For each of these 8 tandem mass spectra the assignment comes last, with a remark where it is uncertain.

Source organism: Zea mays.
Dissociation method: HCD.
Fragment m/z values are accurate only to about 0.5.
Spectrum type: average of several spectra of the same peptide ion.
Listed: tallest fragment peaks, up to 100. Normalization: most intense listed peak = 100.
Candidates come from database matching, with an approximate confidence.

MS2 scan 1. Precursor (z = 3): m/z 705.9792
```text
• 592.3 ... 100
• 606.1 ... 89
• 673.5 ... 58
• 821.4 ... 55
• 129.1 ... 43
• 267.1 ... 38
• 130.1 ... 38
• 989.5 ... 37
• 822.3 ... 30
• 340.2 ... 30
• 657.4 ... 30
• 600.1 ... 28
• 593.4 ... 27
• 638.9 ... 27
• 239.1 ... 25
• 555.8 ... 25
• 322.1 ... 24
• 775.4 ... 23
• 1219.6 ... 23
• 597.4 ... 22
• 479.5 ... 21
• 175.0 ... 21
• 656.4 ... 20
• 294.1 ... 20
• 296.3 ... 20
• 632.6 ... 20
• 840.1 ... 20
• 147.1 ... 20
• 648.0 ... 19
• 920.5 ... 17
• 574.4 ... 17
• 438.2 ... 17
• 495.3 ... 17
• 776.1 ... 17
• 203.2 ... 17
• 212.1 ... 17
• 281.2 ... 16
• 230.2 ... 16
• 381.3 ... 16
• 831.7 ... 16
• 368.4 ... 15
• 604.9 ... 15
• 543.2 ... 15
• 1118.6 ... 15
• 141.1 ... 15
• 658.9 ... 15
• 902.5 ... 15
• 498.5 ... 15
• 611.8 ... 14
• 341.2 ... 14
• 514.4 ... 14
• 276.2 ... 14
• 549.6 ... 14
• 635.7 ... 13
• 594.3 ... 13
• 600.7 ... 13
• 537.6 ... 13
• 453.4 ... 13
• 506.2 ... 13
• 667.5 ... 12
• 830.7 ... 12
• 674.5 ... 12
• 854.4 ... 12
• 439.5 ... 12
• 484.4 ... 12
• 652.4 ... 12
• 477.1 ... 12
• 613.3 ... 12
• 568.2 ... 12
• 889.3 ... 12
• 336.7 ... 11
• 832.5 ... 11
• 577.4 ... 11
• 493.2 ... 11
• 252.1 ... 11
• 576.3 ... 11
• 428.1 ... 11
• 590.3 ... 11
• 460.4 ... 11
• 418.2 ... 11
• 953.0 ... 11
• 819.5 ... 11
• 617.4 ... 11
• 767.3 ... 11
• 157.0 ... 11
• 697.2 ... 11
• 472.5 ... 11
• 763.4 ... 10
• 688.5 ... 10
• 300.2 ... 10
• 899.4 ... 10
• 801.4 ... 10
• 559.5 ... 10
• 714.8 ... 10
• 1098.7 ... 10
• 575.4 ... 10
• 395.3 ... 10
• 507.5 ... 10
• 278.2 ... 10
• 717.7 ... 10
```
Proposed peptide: TTHETTKT(+79.97)ESVDNPGGSFK
Reliability: 45%
Other contenders: TTHETTKTES(+79.97)VDNPGGSFK (confidence 40%); TTHETT(+79.97)KTESVDNPGGSFK (confidence 10%)
The fragments leave the site open.
Peaks accounted for (first sequence): 592.3 (y6+), 606.1 (y17-H3PO4+++), 673.5 (p-H3PO4+++), 821.4 (y8+), 129.1 (y1-H2O+), 822.3 (y8+ M+1), 340.2 (b3+), 593.4 (y6+ M+1), 322.1 (b3-H2O+), 175.0 (a2+), 294.1 (y2+), 840.1 (b15++ or y16-H3PO4++), 147.1 (y1+), 920.5 (y9+), 438.2 (y4+), 495.3 (y5+), 203.2 (b2+), 381.3 (y3+), 276.2 (y2-H2O+), 506.2 (b9-H3PO4++), 819.5 (b16-H3PO4++)

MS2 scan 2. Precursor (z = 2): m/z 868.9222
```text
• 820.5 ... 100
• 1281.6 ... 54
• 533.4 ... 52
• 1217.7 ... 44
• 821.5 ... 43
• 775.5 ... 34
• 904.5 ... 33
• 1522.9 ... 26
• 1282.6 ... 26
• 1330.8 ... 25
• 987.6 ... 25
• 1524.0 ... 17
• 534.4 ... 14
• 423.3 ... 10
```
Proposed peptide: TIGALDDM(+15.99)EELTSLGR
Reliability: 90%
Theoretical neutral mass: 1735.8298 Da | Residues whose order the peaks leave open: T1-I2, G3-L5, D6-M8, E10-L11, T12-R16
Peaks accounted for: 1281.6 (y11+), 533.4 (y5+), 775.5 (y7+), 904.5 (y8+), 1522.9 (y14+), 1282.6 (y11+ M+1), 1524.0 (y14+ M+1), 534.4 (y5+ M+1)

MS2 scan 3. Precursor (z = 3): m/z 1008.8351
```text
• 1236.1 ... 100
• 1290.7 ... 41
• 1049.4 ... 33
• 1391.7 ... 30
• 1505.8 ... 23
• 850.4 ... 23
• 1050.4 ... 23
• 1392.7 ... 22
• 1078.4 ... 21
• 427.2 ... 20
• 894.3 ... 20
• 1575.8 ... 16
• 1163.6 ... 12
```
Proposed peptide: VLITQPSDDGLDGHALAGTLAEFQ(+0.98)EAQAR
Reliability: 55%
Other contenders: VLITQPSDDGLDGHALAGTLAEFQEAQ(+0.98)AR (confidence 35%)
The fragments leave the site open.
Peaks accounted for (first sequence): 1290.7 (b25++), 1505.8 (y14+), 850.4 (y7+), 1392.7 (y13+), 427.2 (b4+ or y4-H2O+), 1163.6 (y10+)

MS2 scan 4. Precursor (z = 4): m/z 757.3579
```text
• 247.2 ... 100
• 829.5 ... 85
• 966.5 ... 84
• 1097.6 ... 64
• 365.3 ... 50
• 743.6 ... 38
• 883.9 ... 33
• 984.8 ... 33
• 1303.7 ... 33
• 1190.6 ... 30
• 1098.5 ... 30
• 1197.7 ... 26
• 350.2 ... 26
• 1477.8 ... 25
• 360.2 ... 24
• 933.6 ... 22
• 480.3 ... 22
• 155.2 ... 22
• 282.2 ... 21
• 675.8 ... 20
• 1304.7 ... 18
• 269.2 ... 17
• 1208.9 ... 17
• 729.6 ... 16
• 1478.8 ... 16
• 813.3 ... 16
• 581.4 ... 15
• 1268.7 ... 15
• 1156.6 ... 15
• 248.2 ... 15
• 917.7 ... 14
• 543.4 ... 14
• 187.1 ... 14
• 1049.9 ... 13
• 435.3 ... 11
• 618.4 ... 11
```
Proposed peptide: VM(+15.99)IGEYLGQHEEFPLAVMHSYVDSMK
Reliability: 90%
Theoretical neutral mass: 3025.4024 Da | Residues whose order the peaks leave open: V1-M2, G4-E12, P14-V17, S20-V22, S24-K26
Peaks accounted for: 247.2 (b2+), 829.5 (y7+), 966.5 (y8+), 1097.6 (y9+), 365.3 (y3+), 1098.5 (y9+ M+1), 1477.8 (y13+), 360.2 (b3+), 480.3 (y4+), 1478.8 (y13+ M+1), 813.3 (y14++)

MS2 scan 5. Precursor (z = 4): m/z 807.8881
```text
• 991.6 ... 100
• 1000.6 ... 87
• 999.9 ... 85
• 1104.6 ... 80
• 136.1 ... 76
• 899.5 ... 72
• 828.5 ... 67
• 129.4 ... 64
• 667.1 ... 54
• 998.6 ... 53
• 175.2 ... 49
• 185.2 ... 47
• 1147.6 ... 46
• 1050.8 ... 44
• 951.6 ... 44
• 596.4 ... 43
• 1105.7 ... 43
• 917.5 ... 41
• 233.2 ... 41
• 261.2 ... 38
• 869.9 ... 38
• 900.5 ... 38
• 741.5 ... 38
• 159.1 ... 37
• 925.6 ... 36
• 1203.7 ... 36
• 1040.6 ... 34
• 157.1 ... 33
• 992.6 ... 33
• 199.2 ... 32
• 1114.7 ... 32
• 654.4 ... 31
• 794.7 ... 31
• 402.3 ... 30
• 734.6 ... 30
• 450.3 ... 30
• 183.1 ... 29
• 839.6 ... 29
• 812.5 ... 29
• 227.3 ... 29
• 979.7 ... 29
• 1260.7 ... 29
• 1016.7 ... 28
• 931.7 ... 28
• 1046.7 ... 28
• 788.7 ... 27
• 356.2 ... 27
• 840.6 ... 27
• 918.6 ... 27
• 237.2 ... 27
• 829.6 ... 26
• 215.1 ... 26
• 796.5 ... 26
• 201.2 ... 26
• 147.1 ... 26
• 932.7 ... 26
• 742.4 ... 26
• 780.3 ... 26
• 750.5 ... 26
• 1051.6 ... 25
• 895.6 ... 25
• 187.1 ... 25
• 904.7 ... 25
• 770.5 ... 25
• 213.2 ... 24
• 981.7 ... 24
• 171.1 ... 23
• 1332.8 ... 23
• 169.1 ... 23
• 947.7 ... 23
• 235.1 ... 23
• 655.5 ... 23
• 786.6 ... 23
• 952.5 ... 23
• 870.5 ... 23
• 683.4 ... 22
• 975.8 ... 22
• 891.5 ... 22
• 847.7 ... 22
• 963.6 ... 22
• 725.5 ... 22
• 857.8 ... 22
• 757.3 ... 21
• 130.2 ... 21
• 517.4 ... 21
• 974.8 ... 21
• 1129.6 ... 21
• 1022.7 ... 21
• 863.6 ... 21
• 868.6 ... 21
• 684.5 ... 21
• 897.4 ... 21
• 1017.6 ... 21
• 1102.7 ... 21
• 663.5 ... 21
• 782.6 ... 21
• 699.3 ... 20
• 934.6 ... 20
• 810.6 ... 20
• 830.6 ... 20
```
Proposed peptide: VHDMISFSVLTPYYNEEVLYSSHDLNR
Reliability: 99%
Theoretical neutral mass: 3227.5234 Da | Residues whose order the peaks leave open: V1-H2, D3-I5, F7-S8, N15-E16, L25-N26
Peaks accounted for: 991.6 (y8+), 999.9 (y16++), 1104.6 (y9+), 136.1 (immonium Y), 899.5 (b8-H2O+), 828.5 (y7+), 667.1 (y16+++ or y11++), 175.2 (y1+), 1050.8 (y17++), 951.6 (y15++), 596.4 (b5+), 1105.7 (y9+ M+1), 917.5 (b8+), 869.9 (y14++), 900.5 (b8-H2O+ M+1), 741.5 (y6+), 1203.7 (y10+), 157.1 (y1-H2O+), 992.6 (y8+ M+1), 654.4 (y5+), 402.3 (y3+), 1016.7 (b9+), 788.7 (y13++), 918.6 (b8+ M+1), 237.2 (b2+), 829.6 (y7+ M+1), 1332.8 (y11+), 683.4 (b6+), 517.4 (y4+), 1129.6 (b10+), 1017.6 (b9+ M+1)

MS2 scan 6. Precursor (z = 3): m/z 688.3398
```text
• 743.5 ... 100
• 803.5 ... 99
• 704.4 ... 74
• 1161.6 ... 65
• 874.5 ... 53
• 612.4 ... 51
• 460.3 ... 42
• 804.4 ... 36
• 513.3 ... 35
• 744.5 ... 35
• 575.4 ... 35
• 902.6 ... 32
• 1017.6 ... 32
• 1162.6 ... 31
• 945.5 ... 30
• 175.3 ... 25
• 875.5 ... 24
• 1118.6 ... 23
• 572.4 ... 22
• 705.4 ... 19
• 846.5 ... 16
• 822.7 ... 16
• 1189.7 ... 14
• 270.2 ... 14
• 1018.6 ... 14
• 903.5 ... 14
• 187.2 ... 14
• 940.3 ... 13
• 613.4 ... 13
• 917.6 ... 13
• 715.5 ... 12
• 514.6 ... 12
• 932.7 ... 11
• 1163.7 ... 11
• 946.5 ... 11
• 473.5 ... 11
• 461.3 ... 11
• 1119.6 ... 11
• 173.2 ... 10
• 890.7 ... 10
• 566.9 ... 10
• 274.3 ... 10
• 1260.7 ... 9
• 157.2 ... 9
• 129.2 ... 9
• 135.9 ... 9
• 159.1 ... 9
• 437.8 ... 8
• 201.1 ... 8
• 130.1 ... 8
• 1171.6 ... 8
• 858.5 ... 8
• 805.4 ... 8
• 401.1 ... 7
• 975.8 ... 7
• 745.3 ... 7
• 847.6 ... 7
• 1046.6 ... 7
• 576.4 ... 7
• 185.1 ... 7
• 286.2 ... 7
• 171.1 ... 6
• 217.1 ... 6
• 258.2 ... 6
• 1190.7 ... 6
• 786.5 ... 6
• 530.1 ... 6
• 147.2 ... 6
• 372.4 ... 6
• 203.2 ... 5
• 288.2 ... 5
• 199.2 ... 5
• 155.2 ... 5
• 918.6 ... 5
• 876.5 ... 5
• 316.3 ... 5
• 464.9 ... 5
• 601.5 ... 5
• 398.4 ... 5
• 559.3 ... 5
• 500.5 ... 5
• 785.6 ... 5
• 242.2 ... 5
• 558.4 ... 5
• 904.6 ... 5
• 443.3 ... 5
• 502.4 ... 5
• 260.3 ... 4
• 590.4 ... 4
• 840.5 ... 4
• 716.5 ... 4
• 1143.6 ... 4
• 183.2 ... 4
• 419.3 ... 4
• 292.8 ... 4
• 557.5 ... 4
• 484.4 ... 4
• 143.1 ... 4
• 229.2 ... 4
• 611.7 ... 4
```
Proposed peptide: RLQDVMMATDVVEDWVR
Reliability: 99%
Theoretical neutral mass: 2061.9976 Da | Residues whose order the peaks leave open: R1-L2
Peaks accounted for: 743.5 (b6+), 803.5 (y6+), 704.4 (y5+), 1161.6 (b10+), 874.5 (b7+), 612.4 (b5+), 460.3 (y3+), 804.4 (y6+ M+1), 513.3 (b4+), 744.5 (b6+ M+1), 575.4 (y4+), 902.6 (y7+), 1017.6 (y8+), 1162.6 (b10+ M+1), 175.3 (y1+), 875.5 (b7+ M+1), 1118.6 (y9+), 572.4 (b10-H2O++), 705.4 (y5+ M+1), 846.5 (a7+), 1189.7 (y10+), 270.2 (b2+), 1018.6 (y8+ M+1), 903.5 (y7+ M+1), 613.4 (b5+ M+1), 715.5 (a6+), 473.5 (b8++), 461.3 (y3+ M+1), 1119.6 (y9+ M+1), 274.3 (y2+), 1260.7 (b11+), 157.2 (y1-H2O+), 129.2 (a1+), 135.9 (b2++), 159.1 (immonium W), 437.8 (b7++), 1171.6 (y10-H2O+), 1046.6 (b9+), 576.4 (y4+ M+1), 1190.7 (y10+ M+1), 786.5 (y6-NH3+), 372.4 (b6++), 398.4 (b3+), 785.6 (y6-H2O+), 242.2 (a2+), 558.4 (y4-NH3+), 443.3 (y3-NH3+), 1143.6 (b10-H2O+)

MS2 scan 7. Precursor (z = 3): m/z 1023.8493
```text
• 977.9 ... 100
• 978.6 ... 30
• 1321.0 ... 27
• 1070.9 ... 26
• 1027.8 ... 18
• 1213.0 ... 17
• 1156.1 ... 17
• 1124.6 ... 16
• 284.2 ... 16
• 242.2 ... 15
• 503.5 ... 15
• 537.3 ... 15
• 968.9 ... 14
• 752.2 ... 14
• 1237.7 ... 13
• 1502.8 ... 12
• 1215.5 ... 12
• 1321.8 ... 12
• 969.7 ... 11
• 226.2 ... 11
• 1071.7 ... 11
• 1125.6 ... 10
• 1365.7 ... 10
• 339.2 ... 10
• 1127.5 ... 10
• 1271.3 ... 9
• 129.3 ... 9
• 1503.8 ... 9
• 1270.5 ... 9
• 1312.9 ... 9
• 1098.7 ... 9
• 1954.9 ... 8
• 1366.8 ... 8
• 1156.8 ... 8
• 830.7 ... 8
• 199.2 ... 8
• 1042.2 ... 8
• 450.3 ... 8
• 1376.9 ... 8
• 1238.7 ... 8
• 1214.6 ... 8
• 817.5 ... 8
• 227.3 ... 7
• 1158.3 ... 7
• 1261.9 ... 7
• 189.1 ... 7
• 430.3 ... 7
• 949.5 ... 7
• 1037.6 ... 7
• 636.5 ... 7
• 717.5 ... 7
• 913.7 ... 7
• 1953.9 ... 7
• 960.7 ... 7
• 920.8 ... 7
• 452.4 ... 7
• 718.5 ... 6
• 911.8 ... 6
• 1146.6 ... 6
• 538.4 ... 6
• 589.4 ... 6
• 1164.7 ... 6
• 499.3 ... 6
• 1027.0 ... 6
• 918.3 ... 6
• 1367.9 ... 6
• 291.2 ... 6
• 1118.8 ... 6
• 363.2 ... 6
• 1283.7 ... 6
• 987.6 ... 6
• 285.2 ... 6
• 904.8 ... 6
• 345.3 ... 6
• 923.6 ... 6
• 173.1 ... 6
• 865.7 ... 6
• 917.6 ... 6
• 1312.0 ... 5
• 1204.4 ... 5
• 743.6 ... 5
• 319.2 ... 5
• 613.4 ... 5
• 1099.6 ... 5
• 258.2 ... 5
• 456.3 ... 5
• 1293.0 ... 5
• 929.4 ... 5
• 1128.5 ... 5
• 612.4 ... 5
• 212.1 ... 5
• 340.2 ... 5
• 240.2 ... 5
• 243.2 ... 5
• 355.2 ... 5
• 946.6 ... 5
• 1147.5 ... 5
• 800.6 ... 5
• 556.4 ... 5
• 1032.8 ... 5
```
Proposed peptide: TSLQTDNGLSVPQLLHQISNGTEVSSSEK
Reliability: 99%
Theoretical neutral mass: 3068.5262 Da | Residues whose order the peaks leave open: T1-S2, L3-Q4, S10-V11, P12-L15, G21-E23, S27-K29
Peaks accounted for: 977.9 (y18++), 1321.0 (y25++), 1070.9 (y20++), 1213.0 (y23++), 1156.1 (y22++), 1124.6 (y11+), 284.2 (b3-H2O+), 537.3 (y5+), 752.2 (y14++), 1237.7 (y12+), 1502.8 (y14+), 1125.6 (y11+ M+1), 1365.7 (y13+), 1127.5 (y21++), 1503.8 (y14+ M+1), 1270.5 (y24++), 1098.7 (b11-H2O+), 1366.8 (y13+ M+1), 450.3 (y4+), 1238.7 (y12+ M+1), 817.5 (b8+), 189.1 (b2+), 430.3 (b4+), 1037.6 (y10+), 636.5 (y6+), 538.4 (y5+ M+1), 363.2 (y3+), 345.3 (y3-H2O+), 923.6 (y9+), 258.2 (y2-H2O+)

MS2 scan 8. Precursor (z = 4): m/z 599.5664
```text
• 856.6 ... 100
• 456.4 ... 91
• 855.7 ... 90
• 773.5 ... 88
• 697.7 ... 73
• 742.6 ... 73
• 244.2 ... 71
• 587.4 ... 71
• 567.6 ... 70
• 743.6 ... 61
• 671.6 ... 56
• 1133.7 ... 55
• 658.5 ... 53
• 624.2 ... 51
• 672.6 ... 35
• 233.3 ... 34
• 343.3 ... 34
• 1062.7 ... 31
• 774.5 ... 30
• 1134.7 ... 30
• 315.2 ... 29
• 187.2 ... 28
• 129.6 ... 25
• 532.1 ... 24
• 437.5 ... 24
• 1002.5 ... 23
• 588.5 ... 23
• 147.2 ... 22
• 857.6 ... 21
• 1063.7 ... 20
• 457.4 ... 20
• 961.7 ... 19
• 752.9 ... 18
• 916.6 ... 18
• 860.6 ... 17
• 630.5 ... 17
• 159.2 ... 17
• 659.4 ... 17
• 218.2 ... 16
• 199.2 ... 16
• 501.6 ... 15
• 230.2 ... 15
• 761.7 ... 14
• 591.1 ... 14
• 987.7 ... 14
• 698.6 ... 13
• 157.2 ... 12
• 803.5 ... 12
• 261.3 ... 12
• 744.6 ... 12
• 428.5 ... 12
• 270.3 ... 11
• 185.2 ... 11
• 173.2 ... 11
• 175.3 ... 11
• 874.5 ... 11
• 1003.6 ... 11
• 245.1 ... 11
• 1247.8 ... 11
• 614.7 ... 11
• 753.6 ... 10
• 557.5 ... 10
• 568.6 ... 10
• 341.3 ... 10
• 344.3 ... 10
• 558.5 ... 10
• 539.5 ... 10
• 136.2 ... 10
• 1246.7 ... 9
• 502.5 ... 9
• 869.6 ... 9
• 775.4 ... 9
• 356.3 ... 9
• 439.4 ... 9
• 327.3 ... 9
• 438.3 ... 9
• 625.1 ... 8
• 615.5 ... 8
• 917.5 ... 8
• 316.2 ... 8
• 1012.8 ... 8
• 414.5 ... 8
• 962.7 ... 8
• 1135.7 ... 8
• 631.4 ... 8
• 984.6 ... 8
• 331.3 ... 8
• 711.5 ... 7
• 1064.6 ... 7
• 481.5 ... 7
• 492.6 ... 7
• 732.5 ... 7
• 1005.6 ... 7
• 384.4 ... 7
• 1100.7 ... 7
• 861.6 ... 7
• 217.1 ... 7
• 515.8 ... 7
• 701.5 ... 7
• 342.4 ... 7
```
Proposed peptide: RLADMADTQFIATTFRPEIAK
Reliability: 99%
Theoretical neutral mass: 2394.2366 Da | Residues whose order the peaks leave open: R1-L2, F15-R16, P17-E18
Peaks accounted for: 456.4 (b4+), 773.5 (b7+), 697.7 (y12++), 587.4 (b5+), 567.6 (y10++), 1133.7 (y10+), 658.5 (b6+), 624.2 (y11++), 1062.7 (y9+), 774.5 (b7+ M+1), 1134.7 (y10+ M+1), 532.1 (y9++), 1002.5 (b9+), 588.5 (b5+ M+1), 147.2 (y1+), 457.4 (b4+ M+1), 961.7 (y8+), 860.6 (y7+), 630.5 (a6+), 659.4 (b6+ M+1), 218.2 (y2+), 761.7 (y13++), 270.3 (b2+), 874.5 (b8+), 1003.6 (b9+ M+1), 557.5 (y5+), 341.3 (b3+), 1246.7 (y11+), 869.6 (y15++), 439.4 (b4-NH3+), 962.7 (y8+ M+1), 984.6 (b9-H2O+), 331.3 (y3+), 481.5 (y8++), 861.6 (y7+ M+1)